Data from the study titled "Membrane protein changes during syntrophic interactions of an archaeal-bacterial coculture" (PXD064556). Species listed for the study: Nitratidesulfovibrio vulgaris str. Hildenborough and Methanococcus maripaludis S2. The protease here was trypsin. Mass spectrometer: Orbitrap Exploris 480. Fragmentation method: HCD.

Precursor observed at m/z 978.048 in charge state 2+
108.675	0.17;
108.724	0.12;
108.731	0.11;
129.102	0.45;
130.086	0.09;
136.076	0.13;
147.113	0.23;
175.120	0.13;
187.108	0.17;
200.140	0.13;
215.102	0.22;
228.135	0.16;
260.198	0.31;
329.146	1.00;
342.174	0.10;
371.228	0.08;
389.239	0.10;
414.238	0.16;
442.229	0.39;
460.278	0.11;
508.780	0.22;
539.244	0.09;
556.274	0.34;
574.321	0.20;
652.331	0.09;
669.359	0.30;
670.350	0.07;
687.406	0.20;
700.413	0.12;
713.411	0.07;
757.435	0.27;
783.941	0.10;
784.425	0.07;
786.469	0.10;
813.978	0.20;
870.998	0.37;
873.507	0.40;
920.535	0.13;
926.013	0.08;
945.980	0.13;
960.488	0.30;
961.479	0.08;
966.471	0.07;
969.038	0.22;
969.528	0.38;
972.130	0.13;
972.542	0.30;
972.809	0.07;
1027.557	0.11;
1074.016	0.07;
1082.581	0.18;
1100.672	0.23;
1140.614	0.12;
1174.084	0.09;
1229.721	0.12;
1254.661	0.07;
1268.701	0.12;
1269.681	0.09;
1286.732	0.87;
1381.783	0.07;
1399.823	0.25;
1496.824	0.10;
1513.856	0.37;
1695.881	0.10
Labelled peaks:
| m/z | ion |
|---|---|
| 147.113 | y1 +K |
| 260.198 | y2 +I |
| 389.239 | y3 +E |
| 460.278 | y4 +A |
| 574.321 | y5 +N |
| 687.406 | y6 +L |
| 786.469 | y7 +V |
| 873.507 | y8 +S |
| 1100.672 | y10 +KV |
| 1229.721 | y11 +E |
| 1286.732 | y12 +G |
| 1399.823 | y13 +I |
| 700.413 | y13^2 |
| 1513.856 | y14 +N |
| 757.435 | y14^2 |
| 813.978 | y15^2 +I |
| 870.998 | y16^2 +N |
| 920.535 | y17^2 +V |
| 215.102 | b2 +DV |
| 329.146 | b3 +N |
| 442.229 | b4 +I |
| 556.274 | b5 +N |
| 669.359 | b6 +I |
| 1082.581 | b10 |
| 1268.701 | b12 +SV |
| 1381.783 | b13 +L |
| 1695.881 | b16 +NAE |
| 129.102 | y1-18 |
| 130.086 | y1-17 |
| 371.228 | y3-18 |
| 1496.824 | y14-17 |
| 539.244 | b5-17 |
| 652.331 | b6-17 |
| 187.108 | a2 |
| 414.238 | a4 |
| 969.038 | parent-18^2 |
| 969.528 | parent-17^2 |
| 200.140 | NI-28 internal |
| 228.135 | NI internal |
Best match: DVNINIGEKVSVLNAEIK (99%)
PTMs: none | Matched intensity: 76% | Bonds covered: 16 of 17 | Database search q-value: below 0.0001 | Protein match: S-layer protein (slp, Q6M088) | Protein's organism: Methanococcus maripaludis | Neutral mass: 1954.081 Da